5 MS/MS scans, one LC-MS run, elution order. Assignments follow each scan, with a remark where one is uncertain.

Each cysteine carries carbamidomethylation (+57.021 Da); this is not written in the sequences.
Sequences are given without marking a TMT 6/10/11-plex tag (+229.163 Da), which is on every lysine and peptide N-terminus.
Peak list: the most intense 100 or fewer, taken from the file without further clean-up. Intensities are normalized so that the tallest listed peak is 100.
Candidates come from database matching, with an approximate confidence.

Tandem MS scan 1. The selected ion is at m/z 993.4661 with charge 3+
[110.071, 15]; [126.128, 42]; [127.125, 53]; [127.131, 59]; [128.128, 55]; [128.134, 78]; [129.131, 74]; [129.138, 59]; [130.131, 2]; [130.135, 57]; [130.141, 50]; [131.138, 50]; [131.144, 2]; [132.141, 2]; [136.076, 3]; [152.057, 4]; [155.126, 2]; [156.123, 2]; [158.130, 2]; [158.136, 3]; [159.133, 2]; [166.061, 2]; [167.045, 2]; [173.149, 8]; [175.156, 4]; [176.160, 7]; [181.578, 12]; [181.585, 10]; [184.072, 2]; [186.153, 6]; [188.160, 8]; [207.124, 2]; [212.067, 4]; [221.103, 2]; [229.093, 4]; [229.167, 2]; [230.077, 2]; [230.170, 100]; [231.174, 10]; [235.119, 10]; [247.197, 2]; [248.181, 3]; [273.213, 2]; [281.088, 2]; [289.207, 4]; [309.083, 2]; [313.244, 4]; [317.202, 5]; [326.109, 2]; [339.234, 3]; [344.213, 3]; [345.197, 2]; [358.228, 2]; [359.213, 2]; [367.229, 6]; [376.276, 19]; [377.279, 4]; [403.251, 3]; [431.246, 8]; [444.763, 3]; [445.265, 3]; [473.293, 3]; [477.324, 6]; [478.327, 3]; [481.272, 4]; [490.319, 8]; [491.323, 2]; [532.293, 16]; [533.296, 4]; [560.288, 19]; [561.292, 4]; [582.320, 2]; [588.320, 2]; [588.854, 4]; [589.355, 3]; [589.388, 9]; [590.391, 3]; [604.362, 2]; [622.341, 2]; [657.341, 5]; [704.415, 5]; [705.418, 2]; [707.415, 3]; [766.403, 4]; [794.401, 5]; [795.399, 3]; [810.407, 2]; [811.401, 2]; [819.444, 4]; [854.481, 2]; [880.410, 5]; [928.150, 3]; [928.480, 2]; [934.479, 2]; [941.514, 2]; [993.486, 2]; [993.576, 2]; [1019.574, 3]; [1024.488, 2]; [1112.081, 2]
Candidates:
- SNEPHTETNS[Phospho]S[Phospho]IDKDDVNK picked at isotope +1 [75%]
- SNEPHTET[Phospho]NSS[Phospho]IDKDDVNK picked at isotope +1 [10%]
- SNEPHTET[Phospho]NS[Phospho]SIDKDDVNK picked at isotope +1 [10%]
Marked peaks for the leading candidate:
m/z 110.071: imm H
m/z 126.128: reporter
m/z 127.125: reporter
m/z 127.131: reporter
m/z 128.128: reporter
m/z 128.134: reporter
m/z 129.131: reporter
m/z 129.138: reporter
m/z 130.131: reporter
m/z 130.135: reporter
m/z 130.141: reporter
m/z 131.138: reporter
m/z 131.144: reporter
m/z 132.141: reporter M+1
m/z 230.170: cleaved tag
m/z 231.174: cleaved tag M+1
m/z 289.207: a1
m/z 317.202: b1
m/z 376.276: y1
m/z 377.279: y1 M+1
m/z 403.251: a2
m/z 431.246: b2
m/z 473.293: y2-NH3
m/z 490.319: y2
m/z 491.323: y2 M+1
m/z 532.293: a3
m/z 533.296: a3 M+1
m/z 560.288: b3
m/z 561.292: b3 M+1
m/z 588.320: internal DKD
m/z 588.854: y6++
m/z 589.355: y6++ M+1
m/z 589.388: y3
m/z 590.391: y3 M+1
m/z 657.341: b4
m/z 704.415: y4
m/z 705.418: y4 M+1
m/z 766.403: a5
m/z 794.401: b5
m/z 795.399: b5 M+1
m/z 819.444: y5
m/z 1024.488: b7

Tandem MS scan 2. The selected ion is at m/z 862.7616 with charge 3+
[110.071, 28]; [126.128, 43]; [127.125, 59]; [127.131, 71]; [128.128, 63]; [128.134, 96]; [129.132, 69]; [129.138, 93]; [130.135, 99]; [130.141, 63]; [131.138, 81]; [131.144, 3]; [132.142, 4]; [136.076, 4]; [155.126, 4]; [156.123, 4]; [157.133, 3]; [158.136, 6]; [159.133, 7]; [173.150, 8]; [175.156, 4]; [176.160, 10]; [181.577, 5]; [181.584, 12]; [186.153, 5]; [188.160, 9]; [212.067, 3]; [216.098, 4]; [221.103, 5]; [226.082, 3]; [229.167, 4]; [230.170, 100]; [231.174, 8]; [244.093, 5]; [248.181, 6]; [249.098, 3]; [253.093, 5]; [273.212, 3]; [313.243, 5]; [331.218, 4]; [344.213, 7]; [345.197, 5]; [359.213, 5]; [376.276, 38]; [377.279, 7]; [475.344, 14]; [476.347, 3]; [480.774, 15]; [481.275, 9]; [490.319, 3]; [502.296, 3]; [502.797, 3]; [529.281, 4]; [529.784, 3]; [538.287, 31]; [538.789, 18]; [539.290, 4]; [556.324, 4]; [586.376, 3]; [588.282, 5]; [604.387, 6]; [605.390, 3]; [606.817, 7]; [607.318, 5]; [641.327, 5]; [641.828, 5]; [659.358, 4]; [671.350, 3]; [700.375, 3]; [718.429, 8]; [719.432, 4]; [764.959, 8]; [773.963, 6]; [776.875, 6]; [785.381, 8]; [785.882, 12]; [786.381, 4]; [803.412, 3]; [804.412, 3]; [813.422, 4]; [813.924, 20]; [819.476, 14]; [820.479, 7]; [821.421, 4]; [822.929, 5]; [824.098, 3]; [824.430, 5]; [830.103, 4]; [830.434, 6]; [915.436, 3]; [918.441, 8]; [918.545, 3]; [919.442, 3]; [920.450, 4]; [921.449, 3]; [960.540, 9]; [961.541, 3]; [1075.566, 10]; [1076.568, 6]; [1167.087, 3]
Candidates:
- EKEDDHS[Phospho]SSNVTNEVK picked at isotope +1 [98%]
Marked peaks:
m/z 110.071: imm H
m/z 126.128: reporter
m/z 127.125: reporter
m/z 127.131: reporter
m/z 128.128: reporter
m/z 128.134: reporter
m/z 129.132: reporter
m/z 129.138: reporter
m/z 130.135: reporter
m/z 130.141: reporter
m/z 131.138: reporter
m/z 131.144: reporter
m/z 132.142: reporter M+1
m/z 230.170: cleaved tag
m/z 231.174: cleaved tag M+1
m/z 331.218: a1
m/z 359.213: b1
m/z 376.276: y1
m/z 377.279: y1 M+1
m/z 475.344: y2
m/z 476.347: y2 M+1
m/z 480.774: b4++
m/z 481.275: b4++ M+1
m/z 529.281: b5-H2O++
m/z 529.784: b5-H2O++ M+1
m/z 538.287: b5++
m/z 538.789: b5++ M+1
m/z 539.290: b5++ M+2
m/z 586.376: y3-H2O
m/z 604.387: y3
m/z 605.390: y3 M+1
m/z 606.817: b6++
m/z 607.318: b6++ M+1
m/z 641.327: b7-H3PO4++
m/z 641.828: b7-H3PO4++ M+1
m/z 718.429: y4
m/z 719.432: y4 M+1
m/z 785.381: b10-H3PO4++
m/z 785.882: b10-H3PO4++ M+1
m/z 786.381: b10-H3PO4++ M+2
m/z 819.476: y5
m/z 820.479: y5 M+1
m/z 918.545: y6
m/z 960.540: b4
m/z 961.541: b4 M+1
m/z 1075.566: b5
m/z 1076.568: b5 M+1

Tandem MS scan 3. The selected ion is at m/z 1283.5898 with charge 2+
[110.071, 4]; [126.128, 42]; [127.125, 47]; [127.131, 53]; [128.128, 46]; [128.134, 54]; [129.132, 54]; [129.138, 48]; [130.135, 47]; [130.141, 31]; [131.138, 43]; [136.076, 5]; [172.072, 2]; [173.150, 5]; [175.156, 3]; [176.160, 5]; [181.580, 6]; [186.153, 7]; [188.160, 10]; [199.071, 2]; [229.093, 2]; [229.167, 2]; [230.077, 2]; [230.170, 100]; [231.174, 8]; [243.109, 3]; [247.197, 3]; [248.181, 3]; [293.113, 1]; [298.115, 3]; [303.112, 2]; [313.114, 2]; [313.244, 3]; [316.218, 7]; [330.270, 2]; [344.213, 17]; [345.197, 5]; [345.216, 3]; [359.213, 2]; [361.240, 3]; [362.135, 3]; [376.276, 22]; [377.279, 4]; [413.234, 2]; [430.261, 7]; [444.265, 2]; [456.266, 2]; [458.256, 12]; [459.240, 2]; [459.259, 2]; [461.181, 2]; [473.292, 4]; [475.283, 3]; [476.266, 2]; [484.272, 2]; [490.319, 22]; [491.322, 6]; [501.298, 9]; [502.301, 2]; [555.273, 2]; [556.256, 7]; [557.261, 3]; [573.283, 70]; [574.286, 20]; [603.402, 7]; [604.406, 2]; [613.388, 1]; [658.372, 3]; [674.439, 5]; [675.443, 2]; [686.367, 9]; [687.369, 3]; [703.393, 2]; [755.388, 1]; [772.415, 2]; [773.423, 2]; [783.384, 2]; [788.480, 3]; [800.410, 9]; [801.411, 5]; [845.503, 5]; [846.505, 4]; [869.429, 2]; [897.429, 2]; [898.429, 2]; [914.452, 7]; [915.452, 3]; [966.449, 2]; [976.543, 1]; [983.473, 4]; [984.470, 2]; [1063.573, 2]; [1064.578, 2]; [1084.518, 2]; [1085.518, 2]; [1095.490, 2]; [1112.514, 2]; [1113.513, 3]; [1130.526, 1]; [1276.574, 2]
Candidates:
- NNDINNSEY[Phospho]ESMGNAINK picked at isotope +1 [90%]
- NNDINNS[Phospho]EYESMGNAINK picked at isotope +1 [5%]
Marked peaks for the leading candidate:
m/z 126.128: reporter
m/z 127.125: reporter
m/z 127.131: reporter
m/z 128.128: reporter
m/z 128.134: reporter
m/z 129.132: reporter
m/z 129.138: reporter
m/z 130.135: reporter
m/z 130.141: reporter
m/z 131.138: reporter
m/z 136.076: imm Y
m/z 172.072: internal GN
m/z 229.093: internal NN
m/z 230.077: internal ND
m/z 230.170: cleaved tag
m/z 231.174: cleaved tag M+1
m/z 243.109: internal GNA
m/z 303.112: internal MGN
m/z 316.218: a1
m/z 344.213: b1
m/z 345.216: b1 M+1
m/z 376.276: y1
m/z 377.279: y1 M+1
m/z 430.261: a2
m/z 458.256: b2
m/z 459.259: b2 M+1
m/z 473.292: y2-NH3
m/z 490.319: y2
m/z 491.322: y2 M+1
m/z 555.273: b3-H2O
m/z 556.256: b3-NH3
m/z 557.261: b3-NH3 M+1
m/z 573.283: b3
m/z 574.286: b3 M+1
m/z 603.402: y3
m/z 604.406: y3 M+1
m/z 658.372: a4
m/z 674.439: y4
m/z 675.443: y4 M+1
m/z 686.367: b4
m/z 687.369: b4 M+1
m/z 772.415: a5
m/z 773.423: a5 M+1
m/z 783.384: b5-NH3
m/z 788.480: y5
m/z 800.410: b5
m/z 801.411: b5 M+1
m/z 845.503: y6
m/z 846.505: y6 M+1
m/z 897.429: b6-NH3
m/z 898.429: b6-NH3 M+1
m/z 914.452: b6
m/z 915.452: b6 M+1
m/z 976.543: y7
m/z 983.473: b7-H2O
m/z 984.470: b7-H2O M+1
m/z 1063.573: y8
m/z 1064.578: y8 M+1
m/z 1112.514: b8-H2O
m/z 1113.513: b8-H2O M+1
m/z 1130.526: b8

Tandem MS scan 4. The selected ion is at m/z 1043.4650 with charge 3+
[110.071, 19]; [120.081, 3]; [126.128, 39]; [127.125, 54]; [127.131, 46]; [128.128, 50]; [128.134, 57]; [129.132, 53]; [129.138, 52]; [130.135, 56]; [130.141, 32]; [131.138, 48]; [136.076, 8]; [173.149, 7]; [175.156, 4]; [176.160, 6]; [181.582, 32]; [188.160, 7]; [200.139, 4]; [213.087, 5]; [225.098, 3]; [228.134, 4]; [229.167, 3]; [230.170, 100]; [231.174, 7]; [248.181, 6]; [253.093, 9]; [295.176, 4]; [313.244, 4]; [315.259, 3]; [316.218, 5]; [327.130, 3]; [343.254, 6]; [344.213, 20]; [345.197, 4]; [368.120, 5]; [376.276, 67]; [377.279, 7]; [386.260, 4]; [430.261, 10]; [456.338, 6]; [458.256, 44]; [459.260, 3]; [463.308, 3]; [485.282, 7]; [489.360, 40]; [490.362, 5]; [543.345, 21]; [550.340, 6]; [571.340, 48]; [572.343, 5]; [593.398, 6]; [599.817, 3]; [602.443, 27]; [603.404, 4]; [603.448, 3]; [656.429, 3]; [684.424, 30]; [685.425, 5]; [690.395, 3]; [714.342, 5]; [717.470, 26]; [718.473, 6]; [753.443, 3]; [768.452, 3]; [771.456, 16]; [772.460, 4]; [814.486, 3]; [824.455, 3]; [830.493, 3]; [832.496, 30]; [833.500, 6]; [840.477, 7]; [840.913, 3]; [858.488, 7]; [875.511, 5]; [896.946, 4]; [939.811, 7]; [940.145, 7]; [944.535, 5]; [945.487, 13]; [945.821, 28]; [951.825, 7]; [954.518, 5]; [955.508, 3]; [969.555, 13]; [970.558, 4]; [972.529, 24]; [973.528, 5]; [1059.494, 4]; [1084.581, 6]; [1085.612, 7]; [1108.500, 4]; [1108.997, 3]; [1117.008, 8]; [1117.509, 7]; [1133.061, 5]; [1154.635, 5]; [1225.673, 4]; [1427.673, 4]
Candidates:
- NNILSSNLS[Phospho]AS[Phospho]LS[Phospho]CNDHDDILK [98%]
Marked peaks:
m/z 110.071: imm H
m/z 126.128: reporter
m/z 127.125: reporter
m/z 127.131: reporter
m/z 128.128: reporter
m/z 128.134: reporter
m/z 129.132: reporter
m/z 129.138: reporter
m/z 130.135: reporter
m/z 130.141: reporter
m/z 131.138: reporter
m/z 200.139: internal NI-CO
m/z 225.098: internal DH-CO
m/z 228.134: internal NI
m/z 230.170: cleaved tag
m/z 231.174: cleaved tag M+1
m/z 253.093: internal DH
m/z 316.218: a1
m/z 344.213: b1
m/z 368.120: internal DHD
m/z 376.276: y1
m/z 377.279: y1 M+1
m/z 430.261: a2
m/z 458.256: b2
m/z 459.260: b2 M+1
m/z 485.282: y6++
m/z 489.360: y2
m/z 490.362: y2 M+1
m/z 543.345: a3
m/z 571.340: b3
m/z 572.343: b3 M+1
m/z 599.817: y8++
m/z 602.443: y3
m/z 603.448: y3 M+1
m/z 656.429: a4
m/z 684.424: b4
m/z 685.425: b4 M+1
m/z 714.342: y10-H3PO4++
m/z 717.470: y4
m/z 718.473: y4 M+1
m/z 753.443: b5-H2O
m/z 771.456: b5
m/z 772.460: b5 M+1
m/z 814.486: y5-H2O
m/z 830.493: a6
m/z 832.496: y5
m/z 833.500: y5 M+1
m/z 840.477: b6-H2O
m/z 858.488: b6
m/z 944.535: a7
m/z 954.518: b7-H2O
m/z 955.508: b7-NH3
m/z 969.555: y6
m/z 970.558: y6 M+1
m/z 972.529: b7
m/z 973.528: b7 M+1
m/z 1084.581: y7
m/z 1085.612: b8
m/z 1154.635: b9-H3PO4
m/z 1225.673: b10-H3PO4
m/z 1427.673: y10-H3PO4

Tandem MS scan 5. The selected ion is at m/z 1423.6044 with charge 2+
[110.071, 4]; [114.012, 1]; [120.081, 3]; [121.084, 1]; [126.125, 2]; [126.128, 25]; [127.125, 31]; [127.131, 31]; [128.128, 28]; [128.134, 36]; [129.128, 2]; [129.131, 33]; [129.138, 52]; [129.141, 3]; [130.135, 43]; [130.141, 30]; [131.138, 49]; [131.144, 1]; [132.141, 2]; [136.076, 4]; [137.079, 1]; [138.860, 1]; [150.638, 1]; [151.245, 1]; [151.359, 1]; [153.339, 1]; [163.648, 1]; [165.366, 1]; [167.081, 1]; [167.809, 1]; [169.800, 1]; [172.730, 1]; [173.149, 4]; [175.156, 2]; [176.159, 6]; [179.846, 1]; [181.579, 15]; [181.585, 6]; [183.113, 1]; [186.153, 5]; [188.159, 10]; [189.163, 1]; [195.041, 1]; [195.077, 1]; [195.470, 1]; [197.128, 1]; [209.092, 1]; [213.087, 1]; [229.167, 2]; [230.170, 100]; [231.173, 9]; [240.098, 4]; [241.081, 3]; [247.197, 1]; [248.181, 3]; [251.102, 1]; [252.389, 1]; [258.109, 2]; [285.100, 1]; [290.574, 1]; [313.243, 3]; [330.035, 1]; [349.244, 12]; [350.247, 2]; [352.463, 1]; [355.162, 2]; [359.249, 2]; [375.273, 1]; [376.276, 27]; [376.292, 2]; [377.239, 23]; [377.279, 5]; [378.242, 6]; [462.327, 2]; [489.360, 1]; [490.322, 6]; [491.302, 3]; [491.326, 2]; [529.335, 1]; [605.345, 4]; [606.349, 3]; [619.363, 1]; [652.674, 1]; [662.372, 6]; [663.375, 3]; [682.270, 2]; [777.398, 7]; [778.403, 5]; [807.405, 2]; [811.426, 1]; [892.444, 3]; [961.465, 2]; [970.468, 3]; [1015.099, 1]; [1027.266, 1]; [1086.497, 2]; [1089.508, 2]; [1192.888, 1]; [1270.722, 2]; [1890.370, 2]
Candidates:
- FLGDDNS[Phospho]EFDFYDYSDNDK picked at isotope +2 [60%]
- FLGDDNSEFDFY[Phospho]DYSDNDK picked at isotope +2 [35%]
Marked peaks for the leading candidate:
m/z 120.081: imm F
m/z 126.125: reporter
m/z 126.128: reporter
m/z 127.125: reporter
m/z 127.131: reporter
m/z 128.128: reporter
m/z 128.134: reporter
m/z 129.128: reporter
m/z 129.131: reporter
m/z 129.138: reporter
m/z 129.141: reporter
m/z 130.135: reporter
m/z 130.141: reporter
m/z 131.138: reporter
m/z 131.144: reporter
m/z 132.141: reporter M+1
m/z 136.076: imm Y
m/z 137.079: imm Y M+1
m/z 230.170: cleaved tag
m/z 231.173: cleaved tag M+1
m/z 349.244: a1
m/z 350.247: a1 M+1
m/z 359.249: y1-NH3
m/z 376.276: y1
m/z 377.239: b1
m/z 377.279: y1 M+1
m/z 378.242: b1 M+1
m/z 462.327: a2
m/z 490.322: b2
m/z 491.302: y2
m/z 491.326: b2 M+1
m/z 529.335: b3-H2O
m/z 605.345: y3
m/z 606.349: y3 M+1
m/z 662.372: b4
m/z 663.375: b4 M+1
m/z 777.398: b5
m/z 778.403: b5 M+1
m/z 807.405: y5
m/z 970.468: y6
m/z 1089.508: b8-H3PO4

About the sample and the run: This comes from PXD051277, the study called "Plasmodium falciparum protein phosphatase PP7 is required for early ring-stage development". Sampled organism(s): Plasmodium falciparum 3D7. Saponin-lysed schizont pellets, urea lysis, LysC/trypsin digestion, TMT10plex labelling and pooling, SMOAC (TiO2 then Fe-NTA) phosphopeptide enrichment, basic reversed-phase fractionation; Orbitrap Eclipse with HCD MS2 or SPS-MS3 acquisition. Conditions of this sample: strain: 3D7 DiCre PP7-HA:loxP; material: schizonts (saponin-lysed parasite pellet); medium: RPMI 1640 with Albumax II in human erythrocytes; extract: SMOAC phosphopeptide enrichment, basic reversed-phase fractionation; tmt channels: vehicle (DMSO) vs rapamycin-induced PP7 disruption, 5 each; fraction: fraction 4. Digestion enzyme: trypsin. Fragmentation was carried out by HCD, with Orbitrap Eclipse as the instrument.